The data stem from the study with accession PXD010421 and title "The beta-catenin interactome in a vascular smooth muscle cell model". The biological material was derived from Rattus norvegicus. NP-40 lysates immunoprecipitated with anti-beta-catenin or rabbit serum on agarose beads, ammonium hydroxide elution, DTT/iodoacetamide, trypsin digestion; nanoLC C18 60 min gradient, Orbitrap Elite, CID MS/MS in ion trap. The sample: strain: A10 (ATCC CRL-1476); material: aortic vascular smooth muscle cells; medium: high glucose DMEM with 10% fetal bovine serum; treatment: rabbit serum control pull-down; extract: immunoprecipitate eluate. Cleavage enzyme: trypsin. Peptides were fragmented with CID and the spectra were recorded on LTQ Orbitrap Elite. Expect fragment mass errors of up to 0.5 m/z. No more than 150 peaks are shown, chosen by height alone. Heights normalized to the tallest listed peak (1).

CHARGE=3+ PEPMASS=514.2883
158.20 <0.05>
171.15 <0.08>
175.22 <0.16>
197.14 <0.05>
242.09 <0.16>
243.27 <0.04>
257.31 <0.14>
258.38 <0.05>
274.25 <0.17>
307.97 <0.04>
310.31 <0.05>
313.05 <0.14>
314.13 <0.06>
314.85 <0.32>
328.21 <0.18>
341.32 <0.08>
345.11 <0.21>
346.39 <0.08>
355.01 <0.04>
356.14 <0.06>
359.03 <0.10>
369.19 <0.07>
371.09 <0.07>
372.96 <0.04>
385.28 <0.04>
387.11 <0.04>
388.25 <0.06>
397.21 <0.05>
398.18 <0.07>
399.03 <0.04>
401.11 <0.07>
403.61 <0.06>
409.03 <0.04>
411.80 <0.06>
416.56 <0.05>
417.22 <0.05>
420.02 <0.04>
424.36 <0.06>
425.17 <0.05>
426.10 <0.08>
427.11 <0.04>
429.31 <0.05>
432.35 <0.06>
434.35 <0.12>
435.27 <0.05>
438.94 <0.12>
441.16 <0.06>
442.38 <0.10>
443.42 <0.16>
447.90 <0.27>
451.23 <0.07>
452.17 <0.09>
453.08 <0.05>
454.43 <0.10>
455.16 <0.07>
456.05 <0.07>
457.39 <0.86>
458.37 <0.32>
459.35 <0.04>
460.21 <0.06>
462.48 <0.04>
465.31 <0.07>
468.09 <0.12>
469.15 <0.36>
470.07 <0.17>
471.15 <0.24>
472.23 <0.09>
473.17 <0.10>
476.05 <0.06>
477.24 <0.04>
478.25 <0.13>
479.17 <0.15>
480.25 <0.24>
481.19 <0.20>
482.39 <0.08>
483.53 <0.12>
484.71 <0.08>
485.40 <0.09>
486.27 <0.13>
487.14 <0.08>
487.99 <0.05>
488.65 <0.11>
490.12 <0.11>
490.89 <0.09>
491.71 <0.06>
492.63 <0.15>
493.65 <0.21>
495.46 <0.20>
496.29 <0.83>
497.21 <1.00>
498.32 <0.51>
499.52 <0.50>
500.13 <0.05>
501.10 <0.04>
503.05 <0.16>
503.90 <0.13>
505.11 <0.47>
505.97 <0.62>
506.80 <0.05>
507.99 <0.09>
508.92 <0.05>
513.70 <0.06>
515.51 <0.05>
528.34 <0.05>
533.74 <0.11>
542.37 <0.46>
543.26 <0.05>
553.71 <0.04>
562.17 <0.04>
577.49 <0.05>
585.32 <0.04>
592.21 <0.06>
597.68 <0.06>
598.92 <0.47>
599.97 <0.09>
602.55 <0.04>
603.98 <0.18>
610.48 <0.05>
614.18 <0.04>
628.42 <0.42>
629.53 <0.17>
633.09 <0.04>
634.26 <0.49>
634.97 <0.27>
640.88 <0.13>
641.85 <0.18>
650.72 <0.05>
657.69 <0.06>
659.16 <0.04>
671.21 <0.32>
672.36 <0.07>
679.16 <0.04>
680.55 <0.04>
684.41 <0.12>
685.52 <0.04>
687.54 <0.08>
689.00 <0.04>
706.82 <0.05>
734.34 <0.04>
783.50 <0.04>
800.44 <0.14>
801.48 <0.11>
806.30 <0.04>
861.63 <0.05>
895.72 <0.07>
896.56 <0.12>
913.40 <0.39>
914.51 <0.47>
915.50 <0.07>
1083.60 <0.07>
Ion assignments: y1+ 175.22, y2+ 274.25, y6++ 314.85, y3-NH3+ 328.21, y3+ 345.11, b7++ 457.39, y5-H2O+ 497.21, b9++ 542.37, b10++ 598.92, y6+ 628.42, y6+ isotope 629.53, b11++ 634.26, b6+ 800.44, b7+ 913.40, b9+ 1083.60
Peptide: [+57.0215]-QEAIDWLLGLAVR (prob. 0.65); else QE[+57.0215]AIDWLLGLAVR (prob. 0.05)